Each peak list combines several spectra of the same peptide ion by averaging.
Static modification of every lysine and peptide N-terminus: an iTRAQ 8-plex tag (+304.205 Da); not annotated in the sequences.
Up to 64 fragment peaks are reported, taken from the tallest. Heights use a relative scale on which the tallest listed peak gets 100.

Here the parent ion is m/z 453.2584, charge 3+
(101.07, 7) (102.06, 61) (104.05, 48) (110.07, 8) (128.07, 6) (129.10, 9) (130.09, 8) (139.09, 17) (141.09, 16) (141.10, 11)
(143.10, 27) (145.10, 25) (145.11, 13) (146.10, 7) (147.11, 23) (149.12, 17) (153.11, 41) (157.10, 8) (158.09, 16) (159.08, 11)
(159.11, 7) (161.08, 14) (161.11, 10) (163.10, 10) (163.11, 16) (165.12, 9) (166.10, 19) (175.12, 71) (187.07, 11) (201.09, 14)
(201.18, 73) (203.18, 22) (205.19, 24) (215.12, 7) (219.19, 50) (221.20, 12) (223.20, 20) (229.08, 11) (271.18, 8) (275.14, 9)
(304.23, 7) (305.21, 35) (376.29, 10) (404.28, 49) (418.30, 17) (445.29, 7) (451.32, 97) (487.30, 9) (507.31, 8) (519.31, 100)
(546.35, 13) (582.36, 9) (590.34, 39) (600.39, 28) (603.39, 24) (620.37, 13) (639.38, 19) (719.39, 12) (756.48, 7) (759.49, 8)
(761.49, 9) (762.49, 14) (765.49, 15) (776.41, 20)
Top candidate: VDAEGMK
Conf.: near certain
Calculated monoisotopic mass: 1356.7533 Da | Explained intensity: 37% | Bonds covered: 6 of 6 | From protein: Adenylosuccinate lyase (purB, P0AB89) | Location: 414-420
Explained peaks:
(101.07, 7)[unknown] (102.06, 61)[imm(E)] (104.05, 48)[imm(M)] (110.07, 8)[unknown] (128.07, 6)[unknown] (129.10, 9)[unknown] (130.09, 8)[unknown] (139.09, 17)[unknown] (141.09, 16)[unknown] (141.10, 11)[unknown]
(143.10, 27)[unknown] (145.10, 25)[unknown] (145.11, 13)[unknown] (146.10, 7)[unknown] (147.11, 23)[unknown] (149.12, 17)[unknown] (153.11, 41)[unknown] (157.10, 8)[unknown] (158.09, 16)[unknown] (159.08, 11)[unknown]
(159.11, 7)[unknown] (161.08, 14)[unknown] (161.11, 10)[unknown] (163.10, 10)[unknown] (163.11, 16)[unknown] (165.12, 9)[unknown] (166.10, 19)[unknown] (175.12, 71)[unknown] (187.07, 11)[unknown] (201.09, 14)[unknown]
(201.18, 73)[unknown] (203.18, 22)[unknown] (205.19, 24)[unknown] (215.12, 7)[unknown] (219.19, 50)[unknown] (221.20, 12)[unknown] (223.20, 20)[unknown] (229.08, 11)[unknown] (271.18, 8)[unknown] (275.14, 9)[unknown]
(304.23, 7)[unknown] (305.21, 35)[cleaved tag] (376.29, 10)[a1] (404.28, 49)[b1] (418.30, 17)[unknown] (445.29, 7)[unknown] (451.32, 97)[y1] (487.30, 9)[unknown] (507.31, 8)[unknown] (519.31, 100)[b2]
(546.35, 13)[unknown] (582.36, 9)[y2] (590.34, 39)[b3] (600.39, 28)[unknown] (603.39, 24)[unknown] (620.37, 13)[unknown] (639.38, 19)[y3] (719.39, 12)[b4] (756.48, 7)[unknown] (759.49, 8)[unknown]
(761.49, 9)[unknown] (762.49, 14)[unknown] (765.49, 15)[unknown] (776.41, 20)[b5]

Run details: The sample derives from Escherichia coli. Method used for fragmentation: HCD.